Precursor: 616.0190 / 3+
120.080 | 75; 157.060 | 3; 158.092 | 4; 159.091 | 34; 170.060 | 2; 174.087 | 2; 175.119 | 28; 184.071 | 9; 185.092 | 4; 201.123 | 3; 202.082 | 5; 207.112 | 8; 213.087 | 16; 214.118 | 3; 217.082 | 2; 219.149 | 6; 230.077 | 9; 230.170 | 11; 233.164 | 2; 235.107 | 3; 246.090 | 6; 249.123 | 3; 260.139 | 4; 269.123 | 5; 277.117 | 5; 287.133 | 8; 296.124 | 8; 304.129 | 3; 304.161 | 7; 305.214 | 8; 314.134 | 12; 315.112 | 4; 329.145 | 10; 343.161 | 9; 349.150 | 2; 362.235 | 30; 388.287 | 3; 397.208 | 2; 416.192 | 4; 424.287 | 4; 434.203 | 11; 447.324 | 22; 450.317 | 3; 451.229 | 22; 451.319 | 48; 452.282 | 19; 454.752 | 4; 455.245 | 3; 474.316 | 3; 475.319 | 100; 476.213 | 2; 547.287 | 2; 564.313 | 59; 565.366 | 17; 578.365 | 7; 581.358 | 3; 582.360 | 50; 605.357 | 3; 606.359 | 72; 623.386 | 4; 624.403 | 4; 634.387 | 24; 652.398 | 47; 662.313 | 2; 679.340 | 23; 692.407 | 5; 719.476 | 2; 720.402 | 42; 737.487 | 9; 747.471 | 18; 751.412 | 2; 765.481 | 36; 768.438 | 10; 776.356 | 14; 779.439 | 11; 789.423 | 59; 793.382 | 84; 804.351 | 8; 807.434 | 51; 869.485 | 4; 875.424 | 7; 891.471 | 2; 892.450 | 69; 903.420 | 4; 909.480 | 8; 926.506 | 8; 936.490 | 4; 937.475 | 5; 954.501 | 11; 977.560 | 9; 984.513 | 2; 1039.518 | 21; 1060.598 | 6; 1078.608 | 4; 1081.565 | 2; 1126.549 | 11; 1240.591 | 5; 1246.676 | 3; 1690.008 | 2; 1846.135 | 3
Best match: [TMTpro]-FLSLPDTWMK[TMTpro] - very high
Formula: C75[13C]14H138N14[15N]4O21S
Monoisotopic mass: 1845.0356 Da
Intensity explained: 31%
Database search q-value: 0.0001
Protein: Cell division cycle protein 23 homolog (Cdc23, Q8BGZ4)
Observed mass: 1845.035 Da
Explained peaks:
y1 451.319
y2 582.360
y3 768.438
y4 869.485
y5 984.513
y6 1081.565
b1 452.282
b2 565.366
b3 652.398
b4 765.481
b6 977.560
b7 1078.608
y3-NH3 751.412
b3-H2O 634.387
b4-H2O 747.471
b7-H2O 1060.598
b8-H2O 1246.676
a1 424.287
a3 624.403
a4 737.487
PDT-H2O internal 296.124
PDT internal 314.134
imm. F 120.080
imm. W 159.091
whole tag 305.214

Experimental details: The origin of the sample is Mus musculus. Recorded for this sample: material: chondrocytes; extract: total protein (unenriched); fraction: 11. enzyme=trypsin. Instrument used: Orbitrap Fusion Lumos.